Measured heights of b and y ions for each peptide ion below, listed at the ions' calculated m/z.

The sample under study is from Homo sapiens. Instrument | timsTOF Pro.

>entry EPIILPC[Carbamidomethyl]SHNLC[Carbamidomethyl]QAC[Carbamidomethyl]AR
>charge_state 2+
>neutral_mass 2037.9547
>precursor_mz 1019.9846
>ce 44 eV
(227.103 47) b2
(406.187 27) y3
(453.271 100) b4
(477.224 38) y4
(566.355 48) b5
(605.282 42) y5
(663.408 46) b6
(765.313 57) y6
(878.397 93) y7
(992.440 20) y8
(1047.529 43) b9
(1216.531 56) y10
(1274.656 53) b11
(1473.614 43) y12

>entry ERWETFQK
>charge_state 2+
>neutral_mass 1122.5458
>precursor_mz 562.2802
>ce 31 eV
(275.171 28) y2
(286.151 34) b2
(422.240 21) y3
(472.230 10) b3
(523.287 22) y4
(601.273 21) b4
(652.330 5) y5
(702.321 100) b5
(838.409 18) y6
(849.389 58) b6
(977.448 40) b7

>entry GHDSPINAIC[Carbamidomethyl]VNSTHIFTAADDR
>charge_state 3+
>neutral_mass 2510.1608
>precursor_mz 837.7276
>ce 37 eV
(195.088 100) b2
(290.146 77) y2
(310.115 94) b3
(396.685 74) b8^2
(397.147 63) b4
(476.210 44) y4
(494.199 21) b5
(523.257 69) y9^2
(533.243 10) b10^2
(547.247 45) y5
(582.777 48) b11^2
(607.283 77) b6
(617.297 81) y11^2
(648.295 10) y6
(674.318 88) y12^2
(683.314 48) b13^2
(721.326 65) b7
(733.838 11) b14^2
(792.363 57) b8
(795.363 87) y7
(802.368 41) b15^2
(803.868 87) y14^2
(858.910 70) b16^2
(860.410 47) y15^2
(895.928 60) y16^2
(905.448 9) b9
(908.447 69) y8
(932.444 39) b17^2
(952.950 9) y17^2
(982.968 70) b18^2
(1045.506 19) y9
(1054.005 45) b20^2
(1058.018 56) y19^2
(1101.534 69) y20^2
(1111.518 19) b21^2
(1146.554 40) y10
(1159.047 78) y21^2
(1164.547 21) b11
(1169.032 22) b22^2
(1233.586 44) y11
(1278.590 33) b12
(1606.728 44) y14

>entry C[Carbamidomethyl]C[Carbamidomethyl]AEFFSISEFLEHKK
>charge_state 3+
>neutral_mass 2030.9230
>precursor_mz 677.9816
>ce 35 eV
(321.069 51) b2
(392.106 9) b3
(401.235 48) y6^2
(412.267 62) y3
(465.756 88) y7^2
(509.272 58) y8^2
(521.148 100) b4
(541.309 25) y4
(565.814 33) y9^2
(654.393 56) y5
(668.217 64) b5
(682.864 29) y11^2
(756.398 55) y12^2
(801.462 41) y6
(815.285 50) b6
(820.920 46) y13^2
(856.438 45) y14^2
(902.317 32) b7
(930.504 40) y7
(1017.536 43) y8
(1130.620 64) y9
(1217.652 44) y10
(1364.721 34) y11